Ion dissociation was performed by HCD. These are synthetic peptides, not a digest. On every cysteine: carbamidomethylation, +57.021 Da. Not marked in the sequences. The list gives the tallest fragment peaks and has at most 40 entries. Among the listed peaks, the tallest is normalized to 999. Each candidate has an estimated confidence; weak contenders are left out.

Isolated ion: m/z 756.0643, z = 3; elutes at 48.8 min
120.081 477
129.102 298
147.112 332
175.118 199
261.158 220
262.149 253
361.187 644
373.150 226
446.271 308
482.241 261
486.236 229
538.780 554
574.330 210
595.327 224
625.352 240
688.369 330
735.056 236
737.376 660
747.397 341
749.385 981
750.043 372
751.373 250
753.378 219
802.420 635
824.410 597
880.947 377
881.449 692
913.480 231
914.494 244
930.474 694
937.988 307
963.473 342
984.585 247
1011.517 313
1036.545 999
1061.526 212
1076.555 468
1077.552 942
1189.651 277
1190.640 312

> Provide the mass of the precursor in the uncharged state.
The expression (m/z − 1.00728) × 3 evaluates to 2265.171 Da.

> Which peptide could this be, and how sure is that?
{"NQLHMLPELLFQNNQALSR": "99%"}

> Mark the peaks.
y1 at 175.118 | y2 at 262.149 | y4 at 446.271 | y5 at 574.330 | y6 at 688.369 | y7 at 802.420 | y8 at 930.474 | y9 at 1077.552 | y10 at 1190.640 | b6 at 737.376 | b8 at 963.473 | b8^2+ at 482.241 | b9 at 1076.555 | b9^2+ at 538.780 | b10 at 1189.651 | b10^2+ at 595.327 | int LF at 261.158 | imm. F at 120.081

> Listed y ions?
y1, y2, y4, y5, y6, y7, y8, y9 and y10.

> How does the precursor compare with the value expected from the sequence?
The error is +1.0 ppm, given a calculated m/z of 756.0635.